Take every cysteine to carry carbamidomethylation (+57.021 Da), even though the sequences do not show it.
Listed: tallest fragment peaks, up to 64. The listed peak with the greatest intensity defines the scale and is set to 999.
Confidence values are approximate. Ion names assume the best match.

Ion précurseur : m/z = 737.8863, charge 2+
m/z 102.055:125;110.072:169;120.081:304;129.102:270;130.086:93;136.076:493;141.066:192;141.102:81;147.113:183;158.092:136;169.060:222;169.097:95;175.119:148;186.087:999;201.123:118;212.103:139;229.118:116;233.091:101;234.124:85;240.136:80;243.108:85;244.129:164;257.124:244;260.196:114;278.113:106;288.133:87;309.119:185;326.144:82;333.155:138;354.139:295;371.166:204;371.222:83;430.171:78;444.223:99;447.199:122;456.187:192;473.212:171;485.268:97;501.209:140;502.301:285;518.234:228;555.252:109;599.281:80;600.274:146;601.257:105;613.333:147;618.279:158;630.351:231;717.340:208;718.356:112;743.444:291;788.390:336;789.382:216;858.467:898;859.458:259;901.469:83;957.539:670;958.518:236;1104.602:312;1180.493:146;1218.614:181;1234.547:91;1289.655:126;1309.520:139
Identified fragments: y1+ = 147.113, y2+ = 260.196, y4+ = 502.301, y5+ = 630.351, y6+ = 743.444, y7+ = 858.467, y8+ = 957.539, y9+ = 1104.602, b2+ = 186.087, b3+ = 257.124, b4+ = 371.166, b5+ = 518.234, y1-H2O+ = 129.102, y1-NH3+ = 130.086, y4-NH3+ = 485.268, y5-NH3+ = 613.333, b2-NH3+ = 169.060, b4-NH3+ = 354.139, b5-NH3+ = 501.209, b6-NH3+ = 600.274, a2+ = 158.092, int DL-CO = 201.123, int DL = 229.118, int QN = 243.108, int ANF = 333.155, int NANF = 447.199, immonium F = 120.081
Candidates:
* ANANFVDLQNQLK (confidence 99%)
Formula: C64H103N19O21
Theoretical neutral mass: 1473.7576 Da
Error: +0.3 ppm
Bond coverage: 10 of 12
Species: Pseudoramibacter alactolyticus
Observed mass: 1473.758 Da
Order taken from the database: A1-N2, N10-Q11

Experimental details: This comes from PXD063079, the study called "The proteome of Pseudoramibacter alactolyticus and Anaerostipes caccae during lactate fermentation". Species listed for the study: Anaerostipes caccae and Pseudoramibacter alactolyticus. Conditions of this sample: material: cells; time: mid-exponential phase. Peptides were produced with trypsin as the protease. Data were collected with HCD fragmentation on Q Exactive.